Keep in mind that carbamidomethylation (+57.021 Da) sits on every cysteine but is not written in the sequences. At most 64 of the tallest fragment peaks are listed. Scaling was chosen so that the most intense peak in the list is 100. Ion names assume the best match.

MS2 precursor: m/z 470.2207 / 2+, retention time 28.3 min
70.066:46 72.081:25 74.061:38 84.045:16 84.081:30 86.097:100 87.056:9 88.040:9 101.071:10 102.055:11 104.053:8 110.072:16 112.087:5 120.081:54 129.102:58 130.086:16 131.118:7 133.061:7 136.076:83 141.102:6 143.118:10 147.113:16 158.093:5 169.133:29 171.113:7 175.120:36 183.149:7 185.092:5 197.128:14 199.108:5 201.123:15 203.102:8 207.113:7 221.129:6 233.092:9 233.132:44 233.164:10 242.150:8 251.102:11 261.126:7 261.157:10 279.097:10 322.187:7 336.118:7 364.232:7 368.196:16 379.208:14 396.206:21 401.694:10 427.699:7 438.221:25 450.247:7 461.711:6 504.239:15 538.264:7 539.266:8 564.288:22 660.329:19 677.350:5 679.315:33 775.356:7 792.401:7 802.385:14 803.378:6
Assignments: 86.097: immonium L/I, 87.056: immonium N, 88.040: immonium D, 104.053: immonium M, 112.087: immonium R-NH3, 120.081: immonium F, 158.093: y1-NH3+, 175.120: y1+, 197.128: b2-CH4SO+, 233.132: a2+, 261.126: b2+, 322.187: y2+, 379.208: y3+, 438.221: prec-CH4SO++, 450.247: y4+, 461.711: prec-NH3++, 564.288: y5+, 679.315: y6+, 792.401: y7+
Proposed sequence: M(+15.99)LDNAGFR
ID confidence: 99%
Chemical formula: C39H62N12O13S
Monoisotopic mass: 938.4280 Da
Mass error: -1.2 ppm
Bonds covered: 7 of 7
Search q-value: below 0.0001
Order not shown by the fragments: none
Probable co-eluting peptide: YDGVDVDR/2 at m/z 469.71, with 279.097: b2+, 336.118: b3+, 504.239: y4+, 660.329: y6+, 775.356: y7+

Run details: Source species: Nasonia vitripennis. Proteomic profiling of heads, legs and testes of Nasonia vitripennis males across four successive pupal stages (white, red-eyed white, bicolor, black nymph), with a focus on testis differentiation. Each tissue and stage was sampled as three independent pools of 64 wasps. Peptides were generated by digestion with trypsin. The mass spectrometer was Q Exactive HF.